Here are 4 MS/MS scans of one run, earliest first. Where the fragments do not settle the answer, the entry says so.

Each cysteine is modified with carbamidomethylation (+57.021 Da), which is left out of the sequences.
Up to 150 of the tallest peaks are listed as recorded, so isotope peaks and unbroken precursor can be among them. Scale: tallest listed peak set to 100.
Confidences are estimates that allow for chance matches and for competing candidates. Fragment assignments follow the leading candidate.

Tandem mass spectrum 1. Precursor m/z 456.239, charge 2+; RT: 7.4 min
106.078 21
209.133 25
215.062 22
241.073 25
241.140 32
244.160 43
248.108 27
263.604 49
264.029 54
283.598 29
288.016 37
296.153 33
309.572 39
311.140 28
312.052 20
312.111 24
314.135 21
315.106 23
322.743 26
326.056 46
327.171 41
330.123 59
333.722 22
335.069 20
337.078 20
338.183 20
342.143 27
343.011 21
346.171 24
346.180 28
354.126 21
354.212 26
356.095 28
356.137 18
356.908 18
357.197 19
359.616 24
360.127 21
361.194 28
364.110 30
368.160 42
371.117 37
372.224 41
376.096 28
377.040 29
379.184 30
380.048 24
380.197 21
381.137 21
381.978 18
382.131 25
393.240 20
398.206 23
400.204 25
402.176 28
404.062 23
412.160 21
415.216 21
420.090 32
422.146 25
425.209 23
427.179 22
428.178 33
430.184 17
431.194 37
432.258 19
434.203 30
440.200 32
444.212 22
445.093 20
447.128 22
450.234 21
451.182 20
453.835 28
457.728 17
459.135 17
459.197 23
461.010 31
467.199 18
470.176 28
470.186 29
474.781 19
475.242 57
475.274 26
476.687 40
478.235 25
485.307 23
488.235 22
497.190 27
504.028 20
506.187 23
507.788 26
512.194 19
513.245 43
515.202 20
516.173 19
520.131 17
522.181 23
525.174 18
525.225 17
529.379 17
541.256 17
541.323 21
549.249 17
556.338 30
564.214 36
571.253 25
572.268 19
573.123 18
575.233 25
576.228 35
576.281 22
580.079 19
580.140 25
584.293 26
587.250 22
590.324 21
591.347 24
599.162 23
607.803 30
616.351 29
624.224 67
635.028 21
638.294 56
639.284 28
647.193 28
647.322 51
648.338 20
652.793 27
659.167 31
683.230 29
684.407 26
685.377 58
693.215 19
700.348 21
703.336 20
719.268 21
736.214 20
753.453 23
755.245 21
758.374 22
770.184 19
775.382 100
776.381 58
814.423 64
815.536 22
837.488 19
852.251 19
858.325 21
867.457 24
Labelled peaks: 244.160: y2, 354.212: y3-18, 356.137: b3, 372.224: y3, 427.179: b4, 485.307: y4, 556.338: y5, 685.377: y6, 814.423: y7
First choice: PEEAIQPK [70%]

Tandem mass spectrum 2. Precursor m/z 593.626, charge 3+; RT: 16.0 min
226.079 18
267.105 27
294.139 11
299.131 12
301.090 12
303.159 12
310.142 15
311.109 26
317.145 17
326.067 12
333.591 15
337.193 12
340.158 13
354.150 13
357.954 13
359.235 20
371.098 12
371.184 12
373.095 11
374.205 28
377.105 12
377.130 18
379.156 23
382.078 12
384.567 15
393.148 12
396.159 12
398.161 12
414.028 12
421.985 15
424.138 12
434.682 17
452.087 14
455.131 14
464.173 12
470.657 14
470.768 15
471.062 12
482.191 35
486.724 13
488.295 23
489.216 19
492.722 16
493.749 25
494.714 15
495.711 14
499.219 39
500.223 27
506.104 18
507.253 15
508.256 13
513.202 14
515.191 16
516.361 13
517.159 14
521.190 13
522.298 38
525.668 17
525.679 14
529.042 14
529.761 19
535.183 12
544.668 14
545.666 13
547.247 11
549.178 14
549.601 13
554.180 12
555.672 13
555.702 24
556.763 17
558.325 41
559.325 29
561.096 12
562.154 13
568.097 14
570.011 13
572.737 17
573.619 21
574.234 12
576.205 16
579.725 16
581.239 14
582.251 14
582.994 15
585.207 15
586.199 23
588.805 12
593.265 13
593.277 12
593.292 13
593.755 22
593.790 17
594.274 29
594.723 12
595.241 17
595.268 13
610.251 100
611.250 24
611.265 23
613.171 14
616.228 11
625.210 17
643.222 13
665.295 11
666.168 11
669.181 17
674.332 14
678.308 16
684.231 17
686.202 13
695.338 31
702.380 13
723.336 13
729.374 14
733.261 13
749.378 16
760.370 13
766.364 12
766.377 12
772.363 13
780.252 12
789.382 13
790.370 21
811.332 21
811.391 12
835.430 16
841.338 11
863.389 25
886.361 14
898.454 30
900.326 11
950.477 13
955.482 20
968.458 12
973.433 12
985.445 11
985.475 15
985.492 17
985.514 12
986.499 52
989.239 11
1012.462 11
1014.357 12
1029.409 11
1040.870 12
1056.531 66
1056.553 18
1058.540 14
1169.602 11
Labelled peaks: 267.105: b2, 374.205: y3, 482.191: b4, 547.247: b10^2+, 558.325: y5, 559.325: y5 isotope, 610.251: b5, 611.250: b5 isotope, 611.265: b11^2+, 695.338: a6, 723.336: b6, 863.389: b8-18, 898.454: y8, 968.458: y9-17, 985.514: y9, 1056.553: y10, 1169.602: y11
First choice: HESQQLASET[Dehydrated]QALAQR [20%] or HESQQLASE[Dehydrated]TQALAQR [10%] or HESQQLAS[Dehydrated]ETQALAQR [10%]
Too few site-determining ions to place the modification firmly.

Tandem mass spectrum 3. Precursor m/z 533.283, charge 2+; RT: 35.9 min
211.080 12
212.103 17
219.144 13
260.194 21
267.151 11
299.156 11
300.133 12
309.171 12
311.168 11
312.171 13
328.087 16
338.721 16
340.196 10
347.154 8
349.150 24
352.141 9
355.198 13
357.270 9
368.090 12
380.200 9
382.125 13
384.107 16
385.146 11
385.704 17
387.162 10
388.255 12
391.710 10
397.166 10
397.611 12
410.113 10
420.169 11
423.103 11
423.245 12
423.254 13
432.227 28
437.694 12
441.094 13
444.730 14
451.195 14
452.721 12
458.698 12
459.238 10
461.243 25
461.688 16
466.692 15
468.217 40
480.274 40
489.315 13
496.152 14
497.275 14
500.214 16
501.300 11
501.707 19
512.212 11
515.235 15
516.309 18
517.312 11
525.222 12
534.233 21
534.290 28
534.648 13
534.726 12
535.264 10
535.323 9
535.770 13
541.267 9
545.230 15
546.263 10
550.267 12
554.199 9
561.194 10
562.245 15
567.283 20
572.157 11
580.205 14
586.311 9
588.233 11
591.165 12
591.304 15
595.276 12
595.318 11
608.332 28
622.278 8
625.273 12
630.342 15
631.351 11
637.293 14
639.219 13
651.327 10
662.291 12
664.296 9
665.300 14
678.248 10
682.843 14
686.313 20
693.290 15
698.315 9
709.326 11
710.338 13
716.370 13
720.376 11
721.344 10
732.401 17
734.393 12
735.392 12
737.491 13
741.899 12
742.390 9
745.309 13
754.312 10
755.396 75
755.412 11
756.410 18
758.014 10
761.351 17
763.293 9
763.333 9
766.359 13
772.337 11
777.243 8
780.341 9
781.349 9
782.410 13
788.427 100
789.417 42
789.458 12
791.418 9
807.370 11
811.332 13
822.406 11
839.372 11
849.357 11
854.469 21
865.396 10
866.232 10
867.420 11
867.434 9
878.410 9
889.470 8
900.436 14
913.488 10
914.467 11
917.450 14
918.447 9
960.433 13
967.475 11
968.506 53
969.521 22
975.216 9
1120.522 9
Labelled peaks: 212.103: b2, 260.194: y2, 311.168: b3, 423.254: y3, 480.274: y4, 591.304: y5-17, 608.332: y5, 755.412: y6, 854.469: y7, 968.506: y8
First choice: PNVFQGYLK [90%]
Modifications: none
Molecular formula: C51H76N12O13
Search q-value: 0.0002

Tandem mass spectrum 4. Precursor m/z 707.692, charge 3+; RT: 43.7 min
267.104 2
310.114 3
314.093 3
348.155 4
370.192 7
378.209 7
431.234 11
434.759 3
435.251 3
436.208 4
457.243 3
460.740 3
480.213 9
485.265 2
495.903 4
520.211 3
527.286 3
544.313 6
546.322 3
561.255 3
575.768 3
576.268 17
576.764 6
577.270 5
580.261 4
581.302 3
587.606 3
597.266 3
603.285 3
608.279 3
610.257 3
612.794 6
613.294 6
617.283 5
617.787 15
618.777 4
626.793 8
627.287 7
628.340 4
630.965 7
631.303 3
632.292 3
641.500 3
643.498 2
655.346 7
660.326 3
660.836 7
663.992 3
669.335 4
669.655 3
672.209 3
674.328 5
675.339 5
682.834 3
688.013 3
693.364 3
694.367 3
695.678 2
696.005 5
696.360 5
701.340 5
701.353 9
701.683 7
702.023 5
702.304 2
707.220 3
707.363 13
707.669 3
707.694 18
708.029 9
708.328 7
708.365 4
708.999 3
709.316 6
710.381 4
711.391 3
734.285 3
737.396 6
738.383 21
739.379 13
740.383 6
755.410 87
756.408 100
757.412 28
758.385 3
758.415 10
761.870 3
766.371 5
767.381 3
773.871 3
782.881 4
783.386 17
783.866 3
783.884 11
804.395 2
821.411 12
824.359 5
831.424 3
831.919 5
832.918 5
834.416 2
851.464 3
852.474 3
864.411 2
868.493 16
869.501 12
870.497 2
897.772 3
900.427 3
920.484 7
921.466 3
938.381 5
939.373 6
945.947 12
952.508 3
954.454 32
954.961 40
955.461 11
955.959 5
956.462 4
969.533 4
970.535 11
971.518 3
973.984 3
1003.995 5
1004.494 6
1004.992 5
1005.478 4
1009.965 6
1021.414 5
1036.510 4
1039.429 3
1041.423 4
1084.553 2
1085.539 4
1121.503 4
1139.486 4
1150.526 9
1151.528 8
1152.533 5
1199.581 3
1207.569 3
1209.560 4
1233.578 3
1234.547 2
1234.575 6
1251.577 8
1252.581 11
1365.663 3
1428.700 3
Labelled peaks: none
First choice: unidentified

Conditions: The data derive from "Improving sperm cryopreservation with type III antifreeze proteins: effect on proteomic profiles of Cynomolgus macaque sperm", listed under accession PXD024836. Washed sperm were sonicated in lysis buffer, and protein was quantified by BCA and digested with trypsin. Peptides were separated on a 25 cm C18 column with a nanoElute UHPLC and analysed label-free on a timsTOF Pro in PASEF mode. Sample conditions: organism: Macaca fascicularis; material: sperm. The digestion used trypsin. What were the spectra measured on? timsTOF Pro.